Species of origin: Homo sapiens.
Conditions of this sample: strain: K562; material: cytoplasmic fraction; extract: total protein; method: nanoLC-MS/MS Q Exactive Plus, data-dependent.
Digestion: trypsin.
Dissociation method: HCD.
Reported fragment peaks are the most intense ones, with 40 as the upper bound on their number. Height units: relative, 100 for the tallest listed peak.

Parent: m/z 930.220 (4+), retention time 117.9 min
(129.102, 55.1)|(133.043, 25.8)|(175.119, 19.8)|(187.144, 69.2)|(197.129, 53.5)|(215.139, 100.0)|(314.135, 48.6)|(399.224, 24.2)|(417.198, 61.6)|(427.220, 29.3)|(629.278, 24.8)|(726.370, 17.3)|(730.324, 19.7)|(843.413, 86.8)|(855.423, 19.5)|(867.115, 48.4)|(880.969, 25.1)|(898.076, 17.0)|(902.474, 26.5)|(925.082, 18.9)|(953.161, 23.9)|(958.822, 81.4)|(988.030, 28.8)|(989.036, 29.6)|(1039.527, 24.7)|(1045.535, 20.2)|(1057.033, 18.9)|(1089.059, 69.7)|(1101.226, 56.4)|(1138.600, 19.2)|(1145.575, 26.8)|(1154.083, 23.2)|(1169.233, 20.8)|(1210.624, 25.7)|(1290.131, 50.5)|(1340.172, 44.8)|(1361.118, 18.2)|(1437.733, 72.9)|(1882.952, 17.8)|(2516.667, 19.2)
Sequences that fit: {"LTSDPTDIPVVC(cam)LESDNGNIMIQKHDGITVAVHK as its M+1 isotope": "85%"}
Modified residues: carbamidomethylation on C12
Elemental formula: C159H262N44O54S2
Theoretical neutral mass: 3715.8549 Da
Share of listed intensity explained: 63%
Bond coverage: 9 of 33
Source protein: Ragulator complex protein LAMTOR5 (LAMTOR5, O43504)
Protein positions: 55-88
Species: Homo sapiens
Observed mass: 3716.851 Da (M+1 peak)
Order not fixed by the main ion series: L1-T2, S3-D4, P5-D7, P9-V10, C12-E14, N17-K34
Matched peaks: 129.10 is y1-H2O, 133.04 is C(cam) immonium, 187.14 is a2, 197.13 is b2-H2O, 215.14 is b2, 314.14 is internal DPT, 417.20 is b4, 427.22 is internal PTDI, 726.37 is y20^3, 730.32 is b7, 843.41 is b8, 958.82 is y26^3, 988.03 is y18^2, 1039.53 is b10, 1045.54 is y19^2, 1089.06 is y20^2, 1138.60 is b11, 1290.13 is y23^2, 1437.73 is y26^2